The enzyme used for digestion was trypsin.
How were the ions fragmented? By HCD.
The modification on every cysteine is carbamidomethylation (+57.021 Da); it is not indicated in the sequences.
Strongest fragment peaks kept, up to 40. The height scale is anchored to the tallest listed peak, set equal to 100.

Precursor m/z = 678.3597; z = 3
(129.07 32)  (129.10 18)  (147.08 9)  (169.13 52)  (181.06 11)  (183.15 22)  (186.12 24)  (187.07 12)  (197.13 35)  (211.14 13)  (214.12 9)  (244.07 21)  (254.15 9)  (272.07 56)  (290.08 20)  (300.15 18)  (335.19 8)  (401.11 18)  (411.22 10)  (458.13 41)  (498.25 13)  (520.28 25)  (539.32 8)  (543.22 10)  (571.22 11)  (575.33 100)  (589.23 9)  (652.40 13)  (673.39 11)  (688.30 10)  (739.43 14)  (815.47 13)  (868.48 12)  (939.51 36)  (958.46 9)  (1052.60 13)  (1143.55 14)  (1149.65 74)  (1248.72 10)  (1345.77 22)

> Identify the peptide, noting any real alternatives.
ECEGIVPVPLAEKLYSTK, 99%

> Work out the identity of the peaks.
* 129.10 = y1-H2O
* 169.13 = VP-CO internal
* 183.15 = PL-CO internal
* 187.07 = EG internal
* 197.13 = VP internal
* 211.14 = PL internal
* 272.07 = b2-H2O
* 290.08 = b2
* 300.15 = EGI internal
* 335.19 = y3
* 401.11 = b3-H2O
* 411.22 = PLAE internal
* 458.13 = b4-H2O
* 498.25 = y4
* 539.32 = PLAEK internal
* 571.22 = b5-H2O
* 575.33 = y10++
* 589.23 = b5
* 652.40 = PLAEKL internal
* 673.39 = y12++
* 688.30 = b6
* 739.43 = y6
* 868.48 = y7
* 939.51 = y8
* 1052.60 = y9
* 1149.65 = y10
* 1248.72 = y11
* 1345.77 = y12